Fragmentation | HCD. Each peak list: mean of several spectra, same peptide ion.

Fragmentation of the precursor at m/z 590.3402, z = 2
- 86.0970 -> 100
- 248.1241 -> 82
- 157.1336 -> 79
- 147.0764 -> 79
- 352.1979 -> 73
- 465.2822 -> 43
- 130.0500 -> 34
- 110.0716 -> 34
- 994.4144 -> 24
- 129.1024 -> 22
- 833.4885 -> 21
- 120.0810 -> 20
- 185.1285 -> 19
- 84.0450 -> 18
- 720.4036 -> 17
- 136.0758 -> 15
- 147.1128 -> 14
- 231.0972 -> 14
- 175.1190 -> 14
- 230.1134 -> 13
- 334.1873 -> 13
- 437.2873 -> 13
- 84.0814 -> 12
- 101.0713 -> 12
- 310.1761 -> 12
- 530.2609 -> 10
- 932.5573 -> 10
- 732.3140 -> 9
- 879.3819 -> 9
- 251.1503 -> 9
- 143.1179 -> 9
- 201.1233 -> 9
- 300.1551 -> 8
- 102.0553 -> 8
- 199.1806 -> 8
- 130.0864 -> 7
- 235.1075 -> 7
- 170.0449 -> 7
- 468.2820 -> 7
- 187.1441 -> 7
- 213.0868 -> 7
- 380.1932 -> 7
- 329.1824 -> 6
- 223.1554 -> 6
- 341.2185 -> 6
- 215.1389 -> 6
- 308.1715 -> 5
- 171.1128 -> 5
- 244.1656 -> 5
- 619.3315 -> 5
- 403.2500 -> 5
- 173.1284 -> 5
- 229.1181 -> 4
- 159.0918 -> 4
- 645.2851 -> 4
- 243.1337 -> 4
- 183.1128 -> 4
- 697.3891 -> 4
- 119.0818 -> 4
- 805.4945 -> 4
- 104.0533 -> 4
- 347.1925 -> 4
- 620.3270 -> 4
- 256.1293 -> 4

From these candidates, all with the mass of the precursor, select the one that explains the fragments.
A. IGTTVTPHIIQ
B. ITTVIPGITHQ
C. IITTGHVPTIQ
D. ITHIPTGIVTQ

(D)

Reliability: 99%
Interpreted peaks: y1 147.0764 | y2 248.1241 | y3 347.1925 | b2 215.1389 | b3 352.1979 | b4 465.2822 | b7 720.4036 | b8 833.4885 | b9 932.5573 | y1-NH3 130.0500 | y2-H2O 230.1134 | y2-NH3 231.0972 | y3-H2O 329.1824 | y7-H2O 697.3891 | b3-H2O 334.1873 | a2 187.1441 | a4 437.2873 | a8 805.4945 | int(GI-CO) 143.1179 | int(GI) 171.1128 | int(VT-CO) 173.1284 | int(VT-H2O) 183.1128 | int(VT) 201.1233 | int(HI-CO) 223.1554 | int(HI) 251.1503 | int(PTG) 256.1293 | int(PTGIV) 468.2820 | immonium Q-NH3 84.0450 | immonium L/I 86.0970 | immonium Q 101.0713 | immonium H 110.0716